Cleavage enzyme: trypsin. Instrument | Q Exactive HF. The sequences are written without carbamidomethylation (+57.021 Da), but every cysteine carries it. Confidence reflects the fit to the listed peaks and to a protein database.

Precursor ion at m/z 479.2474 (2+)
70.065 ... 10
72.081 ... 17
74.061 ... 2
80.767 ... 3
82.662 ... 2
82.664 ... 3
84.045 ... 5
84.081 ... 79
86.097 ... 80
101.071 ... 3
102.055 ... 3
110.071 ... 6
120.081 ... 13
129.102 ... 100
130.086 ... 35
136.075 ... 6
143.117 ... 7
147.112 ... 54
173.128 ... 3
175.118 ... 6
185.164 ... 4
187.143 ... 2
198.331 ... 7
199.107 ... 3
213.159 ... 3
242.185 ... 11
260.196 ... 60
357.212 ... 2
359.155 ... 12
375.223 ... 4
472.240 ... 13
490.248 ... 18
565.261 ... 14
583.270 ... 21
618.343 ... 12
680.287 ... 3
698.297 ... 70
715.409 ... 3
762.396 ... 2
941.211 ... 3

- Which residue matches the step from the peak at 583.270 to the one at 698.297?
  The separation is 115.027, consistent with aspartate (D) at residue mass 115.027.

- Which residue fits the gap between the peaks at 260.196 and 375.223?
  Between the peaks lies a gap of 115.027, matching aspartate (D), for which the residue mass is 115.027.

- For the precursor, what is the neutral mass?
  956.480 Da, where the mass equals 2 times (m/z − 1.00728).

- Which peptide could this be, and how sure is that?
  (-17.03)-QDLKDDLK (confidence 99%)

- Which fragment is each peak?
  y1 at 147.112 | y2 at 260.196 | y3 at 375.223 | y4 at 490.248 | y5 at 618.343 | b5 at 583.270 | b6 at 698.297 | y1-H2O at 129.102 | y1-NH3 at 130.086 | y2-H2O at 242.185 | y3-H2O at 357.212 | y4-H2O at 472.240 | b5-H2O at 565.261 | b6-H2O at 680.287 | a1 at 84.045 | internal KDD at 359.155 | immonium K-NH3 at 84.081 | immonium L/I at 86.097 | immonium Q at 101.071

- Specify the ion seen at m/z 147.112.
  m/z 147.112: y1, the last residue (K), charge 1+.

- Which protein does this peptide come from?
  Annexin B22 (Smp_074150, C4QH88), residues 82 to 89 (other genes whose proteins hold it: 1).